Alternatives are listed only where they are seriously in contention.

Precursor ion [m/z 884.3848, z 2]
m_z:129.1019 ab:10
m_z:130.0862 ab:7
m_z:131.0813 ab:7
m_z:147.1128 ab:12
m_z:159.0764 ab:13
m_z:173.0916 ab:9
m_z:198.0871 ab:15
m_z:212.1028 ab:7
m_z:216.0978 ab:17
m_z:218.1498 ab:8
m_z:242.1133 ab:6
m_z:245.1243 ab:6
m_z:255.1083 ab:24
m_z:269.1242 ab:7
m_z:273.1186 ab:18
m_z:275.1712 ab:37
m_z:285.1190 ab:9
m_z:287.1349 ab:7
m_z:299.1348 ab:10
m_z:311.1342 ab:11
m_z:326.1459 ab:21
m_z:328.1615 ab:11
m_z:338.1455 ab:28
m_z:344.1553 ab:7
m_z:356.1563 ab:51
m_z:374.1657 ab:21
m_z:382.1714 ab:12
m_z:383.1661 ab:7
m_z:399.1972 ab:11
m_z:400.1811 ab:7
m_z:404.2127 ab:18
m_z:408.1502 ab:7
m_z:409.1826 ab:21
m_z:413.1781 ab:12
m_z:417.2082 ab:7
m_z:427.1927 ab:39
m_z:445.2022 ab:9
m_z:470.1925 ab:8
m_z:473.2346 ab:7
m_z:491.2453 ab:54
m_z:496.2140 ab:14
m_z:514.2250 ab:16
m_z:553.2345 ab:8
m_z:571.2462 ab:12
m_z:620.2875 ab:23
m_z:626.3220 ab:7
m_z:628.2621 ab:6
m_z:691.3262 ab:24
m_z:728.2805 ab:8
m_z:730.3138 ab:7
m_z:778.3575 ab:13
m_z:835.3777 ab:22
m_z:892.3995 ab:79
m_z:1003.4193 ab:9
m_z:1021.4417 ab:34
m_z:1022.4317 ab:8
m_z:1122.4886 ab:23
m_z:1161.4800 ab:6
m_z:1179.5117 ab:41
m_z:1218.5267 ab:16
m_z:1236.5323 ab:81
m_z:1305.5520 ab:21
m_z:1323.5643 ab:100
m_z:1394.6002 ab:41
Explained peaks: 147.1128 = y1 | 218.1498 = y2 | 275.1712 = y3 | 404.2127 = y4 | 491.2453 = y5 | 620.2875 = y6 | 691.3262 = y7 | 778.3575 = y8 | 835.3777 = y9 | 892.3995 = y10 | 1021.4417 = y11 | 1122.4886 = y12 | 1179.5117 = y13 | 1236.5323 = y14 | 1323.5643 = y15 | 1394.6002 = y16 | 159.0764 = b2 | 216.0978 = b3 | 273.1186 = b4 | 374.1657 = b5 | 445.2022 = b6 | 129.1019 = y1-H2O | 130.0862 = y1-NH3 | 473.2346 = y5-H2O | 553.2345 = y12-NH3 2+ | 1218.5267 = y14-H2O | 1305.5520 = y15-H2O | 198.0871 = b3-H2O | 255.1083 = b4-H2O | 356.1563 = b5-H2O | 427.1927 = b6-H2O | 514.2250 = b7-H2O | 571.2462 = b8-H2O | 628.2621 = b9-H2O | 131.0813 = a2 | 245.1243 = a4 | 417.2082 = a6 | 173.0916 = int(TA) | 287.1349 = int(GGTA)
Likeliest peptide: TGGGTASGGTEGGSAESEGAK (99%)
Mass error: -0.2 ppm
Protein match: Heterogeneous nuclear ribonucleoprotein D0 (HNRNPD, Q14103)
Neutral mass: 1766.755 Da
Residues whose order the peaks leave open: T1-G2

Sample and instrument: In terms of species, the sample is from Homo sapiens. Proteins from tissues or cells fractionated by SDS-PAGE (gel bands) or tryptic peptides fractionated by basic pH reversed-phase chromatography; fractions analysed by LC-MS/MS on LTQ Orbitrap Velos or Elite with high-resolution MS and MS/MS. Experimental condition: clinical group: histologically normal; time: adult; material: retina; extract: basic reversed-phase peptide fractionation; method: basic reversed-phase fractionation, LTQ Orbitrap Elite; fraction: 08. The spectra were recorded with HCD fragmentation.